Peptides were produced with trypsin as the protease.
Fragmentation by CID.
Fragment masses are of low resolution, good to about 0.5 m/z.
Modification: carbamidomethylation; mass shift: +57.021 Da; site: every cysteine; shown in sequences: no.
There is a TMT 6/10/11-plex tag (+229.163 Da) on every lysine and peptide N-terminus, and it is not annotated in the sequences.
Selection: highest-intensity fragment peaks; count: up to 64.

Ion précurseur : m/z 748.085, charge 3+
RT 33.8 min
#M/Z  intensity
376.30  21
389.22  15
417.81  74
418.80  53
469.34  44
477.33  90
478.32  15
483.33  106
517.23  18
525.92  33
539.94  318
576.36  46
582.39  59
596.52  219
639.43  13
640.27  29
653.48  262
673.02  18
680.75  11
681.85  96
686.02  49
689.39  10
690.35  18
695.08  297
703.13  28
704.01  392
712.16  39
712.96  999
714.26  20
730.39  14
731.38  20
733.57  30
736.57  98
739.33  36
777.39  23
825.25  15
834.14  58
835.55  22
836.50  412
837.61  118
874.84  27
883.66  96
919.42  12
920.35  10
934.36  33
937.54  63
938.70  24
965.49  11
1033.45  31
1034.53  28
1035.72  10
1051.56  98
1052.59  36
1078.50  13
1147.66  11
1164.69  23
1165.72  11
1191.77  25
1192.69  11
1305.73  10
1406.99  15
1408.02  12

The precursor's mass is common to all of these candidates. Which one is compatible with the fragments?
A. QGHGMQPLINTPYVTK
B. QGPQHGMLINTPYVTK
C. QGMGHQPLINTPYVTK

Best fit: B

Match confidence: 99%
What each peak is: 376.30 = y1, 417.81 = b6 2+, 469.34 = y6 2+, 477.33 = y2, 478.32 = y2 isotope, 483.33 = b7 2+, 539.94 = b8 2+, 576.36 = y3, 596.52 = b9 2+, 640.27 = b4, 653.48 = b10 2+, 695.08 = b11-H2O 2+, 704.01 = b11 2+, 733.57 = y11 2+, 739.33 = y4, 777.39 = b5, 834.14 = b13 2+, 836.50 = y5, 837.61 = y5 isotope, 883.66 = b14 2+, 937.54 = y6, 938.70 = y6 isotope, 965.49 = b7, 1051.56 = y7, 1052.59 = y7 isotope, 1078.50 = b8, 1164.69 = y8, 1165.72 = y8 isotope, 1191.77 = b9, 1192.69 = b9 isotope